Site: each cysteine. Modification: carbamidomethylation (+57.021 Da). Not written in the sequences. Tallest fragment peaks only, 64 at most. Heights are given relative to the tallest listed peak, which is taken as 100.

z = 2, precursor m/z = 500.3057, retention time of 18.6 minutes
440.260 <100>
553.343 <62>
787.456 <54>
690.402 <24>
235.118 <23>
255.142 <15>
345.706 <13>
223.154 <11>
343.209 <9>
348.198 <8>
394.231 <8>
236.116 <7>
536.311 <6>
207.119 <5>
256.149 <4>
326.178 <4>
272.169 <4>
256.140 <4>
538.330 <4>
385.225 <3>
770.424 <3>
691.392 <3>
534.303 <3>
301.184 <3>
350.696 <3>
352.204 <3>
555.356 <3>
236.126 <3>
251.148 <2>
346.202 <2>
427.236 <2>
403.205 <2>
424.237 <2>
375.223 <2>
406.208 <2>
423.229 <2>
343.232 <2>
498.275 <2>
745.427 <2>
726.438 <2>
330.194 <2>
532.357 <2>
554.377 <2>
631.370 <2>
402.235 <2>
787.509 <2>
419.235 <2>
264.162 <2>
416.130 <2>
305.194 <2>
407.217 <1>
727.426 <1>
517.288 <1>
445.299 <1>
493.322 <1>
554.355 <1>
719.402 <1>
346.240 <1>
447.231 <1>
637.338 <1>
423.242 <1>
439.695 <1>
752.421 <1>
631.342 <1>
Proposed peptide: VIPHLPAPR, 0.99
Modified residues: none | Formula: C47H78N14O10 | Bond coverage: 6 of 8 | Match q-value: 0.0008 | Neutral mass: 998.597 Da
Peak annotations: y2 at 272.169; y3 at 343.209; y4 at 440.260; y5 at 553.343; y6 at 690.402; y6(2+) at 345.706; y7 at 787.456; y7(2+) at 394.231; y2-NH3 at 255.142; y3-NH3 at 326.178; y4-NH3 at 423.229; y5-NH3 at 536.311; y7-NH3 at 770.424; internal HL-CO at 223.154; internal PH at 235.118; internal HL at 251.148; internal HLPA at 419.235

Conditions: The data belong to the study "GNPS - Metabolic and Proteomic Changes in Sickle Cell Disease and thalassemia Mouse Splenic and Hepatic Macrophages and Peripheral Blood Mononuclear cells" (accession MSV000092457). The specimen is from Mus musculus. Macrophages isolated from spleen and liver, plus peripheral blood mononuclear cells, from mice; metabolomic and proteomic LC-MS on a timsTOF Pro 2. The protein sample was treated with trypsin for digestion. Spectrometer: timsTOF Pro 2.